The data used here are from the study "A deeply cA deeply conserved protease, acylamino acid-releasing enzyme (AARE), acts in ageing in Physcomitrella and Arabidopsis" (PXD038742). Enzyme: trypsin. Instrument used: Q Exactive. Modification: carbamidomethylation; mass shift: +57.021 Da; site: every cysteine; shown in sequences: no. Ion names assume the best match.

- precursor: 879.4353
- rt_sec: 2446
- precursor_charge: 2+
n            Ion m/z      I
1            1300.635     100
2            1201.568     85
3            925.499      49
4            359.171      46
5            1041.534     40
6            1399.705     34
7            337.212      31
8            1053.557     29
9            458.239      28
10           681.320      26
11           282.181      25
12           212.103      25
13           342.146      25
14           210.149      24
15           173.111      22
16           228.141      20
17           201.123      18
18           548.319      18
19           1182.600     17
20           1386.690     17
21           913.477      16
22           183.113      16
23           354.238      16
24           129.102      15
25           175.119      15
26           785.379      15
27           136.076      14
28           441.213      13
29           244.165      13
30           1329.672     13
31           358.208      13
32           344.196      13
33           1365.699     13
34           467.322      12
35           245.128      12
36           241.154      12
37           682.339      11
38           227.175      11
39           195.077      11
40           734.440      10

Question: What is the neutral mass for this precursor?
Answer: 1756.856 Da, from (m/z − 1.00728) × 2.

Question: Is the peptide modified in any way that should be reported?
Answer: Nope.

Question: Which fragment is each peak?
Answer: 175.119 y1 +R | 548.319 y4 +PIY | 913.477 y7 +TYT | 1041.534 y9 +GA | 1201.568 y10 +C | 1300.635 y11 +V | 1399.705 y12 +V | 212.103 b2 +NP | 359.171 b3 +F | 458.239 b4 +V | 195.077 b2-NH3 | 342.146 b3-NH3 | 441.213 b4-NH3 | 245.128 int. PF | 344.196 int. PFV | 136.076 Y immonium

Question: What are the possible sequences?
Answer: NPFVVCGATYTPIYR
Confidence in the match: high
Alternatives: nothing close
Probably co-isolated: VTVAGFEGAPEEVLNPK, 2+, precursor 878.96. Ions: 201.123 b2 | 244.165 y2 | 358.208 y3 | 925.499 y8 | 1053.557 y10 | 1182.600 y11 | 1329.672 y12 | 1386.690 y13